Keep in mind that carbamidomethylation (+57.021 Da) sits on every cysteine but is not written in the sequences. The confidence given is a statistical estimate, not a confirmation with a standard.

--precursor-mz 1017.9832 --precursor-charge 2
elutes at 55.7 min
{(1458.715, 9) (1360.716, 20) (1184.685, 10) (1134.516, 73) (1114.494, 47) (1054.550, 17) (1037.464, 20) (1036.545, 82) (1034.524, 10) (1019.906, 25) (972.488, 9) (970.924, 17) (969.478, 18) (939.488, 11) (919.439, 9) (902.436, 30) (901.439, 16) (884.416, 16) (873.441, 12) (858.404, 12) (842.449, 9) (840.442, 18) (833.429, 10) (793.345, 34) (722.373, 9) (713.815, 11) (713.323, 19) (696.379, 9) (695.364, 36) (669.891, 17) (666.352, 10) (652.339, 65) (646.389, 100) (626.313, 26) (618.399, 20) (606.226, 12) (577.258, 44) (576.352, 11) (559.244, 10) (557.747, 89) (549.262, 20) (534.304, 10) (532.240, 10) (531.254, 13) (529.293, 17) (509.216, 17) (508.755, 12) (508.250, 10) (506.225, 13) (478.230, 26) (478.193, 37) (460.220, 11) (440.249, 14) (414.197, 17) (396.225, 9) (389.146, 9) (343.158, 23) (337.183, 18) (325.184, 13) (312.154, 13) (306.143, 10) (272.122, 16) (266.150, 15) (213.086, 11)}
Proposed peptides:
1) AGVDYAPNLPPFPS[Phospho]PADVK | 90%
Modifications: phosphorylation on S14
Elemental formula: C91H136N21O30P
Monoisotopic mass: 2033.9500 Da
Mass error: +0.9 ppm
Matched intensity: 40%
Backbone bonds with an ion: 7 of 18
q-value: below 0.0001
Neutral mass: 2033.952 Da
Stretches of unproven order: A1-D4, P7-L9, P11-F12, P13-S14, P15-K19
Fragment matches:
272.122  int(GVD)
325.184  int(PNL)
343.158  b4
396.225  int(APNL)
478.230  a5
506.225  b5
529.293  y5
549.262  a6
559.244  b6-H2O
577.258  b6
606.226  int(PPFPS[Phospho])
666.352  int(PNLPPF)
695.364  y7-H3PO4
793.345  y7
842.449  y8-H3PO4
873.441  a9
884.416  b9-NH3
901.439  b9
939.488  y9-H3PO4
1036.545  y10-H3PO4
1037.464  y9
1134.516  y10
1360.716  y13-H3PO4
1458.715  y13

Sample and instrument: The sample material stems from Homo sapiens. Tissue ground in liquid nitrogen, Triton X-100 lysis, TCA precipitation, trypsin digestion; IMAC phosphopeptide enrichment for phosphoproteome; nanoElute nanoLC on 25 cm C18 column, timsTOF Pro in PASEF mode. The peptides come from proteins digested with trypsin.